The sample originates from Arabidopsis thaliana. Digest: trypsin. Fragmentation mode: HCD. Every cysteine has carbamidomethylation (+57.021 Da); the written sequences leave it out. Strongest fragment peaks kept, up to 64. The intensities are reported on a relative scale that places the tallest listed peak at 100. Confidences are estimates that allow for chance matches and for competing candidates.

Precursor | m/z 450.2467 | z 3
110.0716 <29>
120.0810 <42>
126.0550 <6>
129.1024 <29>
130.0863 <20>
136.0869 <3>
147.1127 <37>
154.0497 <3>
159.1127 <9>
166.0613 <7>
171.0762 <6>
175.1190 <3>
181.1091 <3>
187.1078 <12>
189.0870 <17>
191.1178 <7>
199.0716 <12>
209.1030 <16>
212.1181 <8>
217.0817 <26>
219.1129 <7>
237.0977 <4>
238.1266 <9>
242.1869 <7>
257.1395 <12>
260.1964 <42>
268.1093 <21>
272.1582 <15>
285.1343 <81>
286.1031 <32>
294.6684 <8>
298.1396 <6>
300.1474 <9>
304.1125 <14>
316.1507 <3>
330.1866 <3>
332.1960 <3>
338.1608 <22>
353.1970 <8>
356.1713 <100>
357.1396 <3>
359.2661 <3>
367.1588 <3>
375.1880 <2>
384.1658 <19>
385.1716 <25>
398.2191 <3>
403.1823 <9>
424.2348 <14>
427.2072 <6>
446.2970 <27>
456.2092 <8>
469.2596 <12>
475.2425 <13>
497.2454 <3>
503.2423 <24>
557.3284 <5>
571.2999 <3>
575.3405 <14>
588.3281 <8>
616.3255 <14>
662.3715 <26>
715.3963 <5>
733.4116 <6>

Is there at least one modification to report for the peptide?
None.

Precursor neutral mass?
Neutral mass: 1347.718 Da; formula: (m/z − 1.00728) × 3.

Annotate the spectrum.
  110.07 Imm-H
  120.08 Imm-F
  129.10 y1-H2O
  130.09 y1-NH3
  147.11 y1
  159.11 int(SV-CO)
  181.11 int(HA-CO)
  187.11 int(SV)
  189.09 int(SE-CO)
  191.12 int(AF-CO)
  199.07 int(SE-H2O)
  209.10 int(HA)
  217.08 int(SE)
  219.11 int(AF)
  242.19 y2-H2O
  257.14 a2
  260.20 y2
  272.16 int(LAS)
  285.13 b2
  286.10 int(SES-H2O)
  298.14 int(ESV-H2O)
  304.11 int(SES)
  316.15 int(ESV)
  332.20 int(AFL)
  338.16 b3-H2O
  356.17 b3
  359.27 y3
  403.18 int(SESV)
  446.30 y4
  475.24 a4
  503.24 b4
  557.33 y5-H2O
  575.34 y5
  588.33 a5
  616.33 b5
  662.37 y6
  715.40 y7-H2O
  733.41 y7

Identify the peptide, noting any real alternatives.
FHAFLASESVIK (0.99)

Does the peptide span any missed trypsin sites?
None were missed.

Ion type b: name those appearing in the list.
b2, b3, b4 and b5.